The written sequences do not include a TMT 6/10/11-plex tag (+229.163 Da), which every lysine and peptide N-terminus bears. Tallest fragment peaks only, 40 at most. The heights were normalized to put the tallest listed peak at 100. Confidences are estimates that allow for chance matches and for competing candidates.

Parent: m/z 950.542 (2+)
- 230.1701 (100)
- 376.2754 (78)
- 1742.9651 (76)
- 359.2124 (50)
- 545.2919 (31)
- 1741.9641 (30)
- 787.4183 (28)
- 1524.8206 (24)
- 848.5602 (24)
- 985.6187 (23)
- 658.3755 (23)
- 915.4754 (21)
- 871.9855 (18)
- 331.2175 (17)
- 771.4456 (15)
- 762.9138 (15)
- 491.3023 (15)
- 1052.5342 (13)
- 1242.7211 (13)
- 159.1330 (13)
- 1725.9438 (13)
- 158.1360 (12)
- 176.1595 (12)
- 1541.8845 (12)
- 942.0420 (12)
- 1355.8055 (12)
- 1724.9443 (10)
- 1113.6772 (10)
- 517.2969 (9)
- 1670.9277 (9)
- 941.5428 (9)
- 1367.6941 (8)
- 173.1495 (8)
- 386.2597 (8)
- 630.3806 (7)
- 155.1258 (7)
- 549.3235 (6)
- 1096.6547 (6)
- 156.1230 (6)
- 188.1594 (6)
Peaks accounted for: y1 +K (376.2754), y2 +D (491.3023), y3 +K (848.5602), y4 +H (985.6187), y5 +Q (1113.6772), y6 +E (1242.7211), y7 +L (1355.8055), y8 +W (1541.8845), y8 2+ (771.4456), b1 +E (359.2124), b2 +W (545.2919), b3 +L (658.3755), b4 +E (787.4183), b5 +Q (915.4754), b6 +H (1052.5342), b8 +KD (1524.8206), b8 2+ (762.9138), y5-NH3 (1096.6547), a1 (331.2175), a2 (517.2969), a3 (630.3806), precursor-H2O 2+ (941.5428), precursor-NH3 2+ (942.0420), intact tag (230.1701)
Sequences that fit:
  EWLEQHKDK - 0.99
Mods: only the fixed ones; Monoisotopic mass: 1899.0823 Da; Explained intensity: 70%; Backbone bonds with an ion: 8 of 8; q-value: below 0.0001; Species: Equus caballus; Measured neutral mass: 1899.069 Da

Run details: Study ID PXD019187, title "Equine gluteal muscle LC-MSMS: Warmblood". Sample from Equus caballus. Sample conditions: strain: Warmblood; material: gluteus medius muscle; mixed groups: myofibrillar myopathy and control horses in one TMT10 set; extract: RIPA buffer protein extract, tryptic peptides. Protease used: trypsin. The spectra were recorded on Q Exactive HF.